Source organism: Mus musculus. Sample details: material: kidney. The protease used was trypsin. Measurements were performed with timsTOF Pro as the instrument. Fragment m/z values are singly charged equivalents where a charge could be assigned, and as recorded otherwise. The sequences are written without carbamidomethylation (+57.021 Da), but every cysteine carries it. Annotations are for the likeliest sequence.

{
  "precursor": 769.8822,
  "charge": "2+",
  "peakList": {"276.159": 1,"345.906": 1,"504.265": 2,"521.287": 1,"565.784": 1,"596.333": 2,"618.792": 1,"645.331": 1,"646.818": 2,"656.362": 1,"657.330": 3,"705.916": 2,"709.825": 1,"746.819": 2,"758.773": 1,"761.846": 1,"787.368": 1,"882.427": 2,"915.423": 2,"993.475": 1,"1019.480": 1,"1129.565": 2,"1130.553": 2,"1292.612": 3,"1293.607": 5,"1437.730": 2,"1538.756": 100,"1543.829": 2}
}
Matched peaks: parent+ 1538.756; y5+ 657.330; y9+ 1292.612; y9++ 646.818; y7+ 915.423; y8+ 1129.565; b6+ 882.427; b7+ 1019.480; y2+ 276.159
Sequence: FVYK[hydroxyisobutyryl]EEHPFEK
Estimated probability: 0.40
Alternatives: another sequence or form - 0.60
Observed mass: 1537.750 Da